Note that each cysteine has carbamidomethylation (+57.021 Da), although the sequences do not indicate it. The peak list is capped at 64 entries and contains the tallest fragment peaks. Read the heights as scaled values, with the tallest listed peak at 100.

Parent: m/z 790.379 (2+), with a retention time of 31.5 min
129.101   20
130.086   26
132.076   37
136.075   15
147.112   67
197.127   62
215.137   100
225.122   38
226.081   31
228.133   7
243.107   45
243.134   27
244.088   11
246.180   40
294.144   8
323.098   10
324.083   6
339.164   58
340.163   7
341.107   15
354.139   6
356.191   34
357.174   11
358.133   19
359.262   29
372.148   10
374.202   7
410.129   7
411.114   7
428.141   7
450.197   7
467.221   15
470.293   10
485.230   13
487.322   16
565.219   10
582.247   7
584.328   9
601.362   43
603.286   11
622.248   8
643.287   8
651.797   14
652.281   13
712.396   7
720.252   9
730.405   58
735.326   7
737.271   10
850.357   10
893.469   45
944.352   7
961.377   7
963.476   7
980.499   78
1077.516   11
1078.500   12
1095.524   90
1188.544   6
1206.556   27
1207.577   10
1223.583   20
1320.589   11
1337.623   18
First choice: ELNQDSYENQLVK
Est. probability: 99%
Modifications: none
Monoisotopic mass: 1578.7526 Da
Bonds covered: 11 of 12
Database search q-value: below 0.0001
Fragment matches:
129.101  y1-H2O+
130.086  y1-NH3+
136.075  imm(Y)
147.112  y1+
215.137  a2+
225.122  b2-H2O+
228.133  internal LN
243.107  internal NQ
243.134  b2+
246.180  y2+
339.164  b3-H2O+
354.139  internal ENQ-H2O
356.191  internal LNQ
357.174  b3+
358.133  internal NQD
359.262  y3+
372.148  internal ENQ
467.221  b4-H2O+
470.293  y4-NH3+
485.230  b4+
487.322  y4+
582.247  b5-H2O+
601.362  y5+
603.286  y10-H2O++
712.396  y6-H2O+
730.405  y6+
850.357  b7+
893.469  y7+
961.377  b8-H2O+
963.476  y8-NH3+
980.499  y8+
1077.516  y9-H2O+
1078.500  y9-NH3+
1095.524  y9+
1206.556  y10-NH3+
1223.583  y10+
1320.589  y11-NH3+
1337.623  y11+

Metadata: Proteins were proteolysed with trypsin. Instrument = Orbitrap Exploris 480; fragmentation = HCD.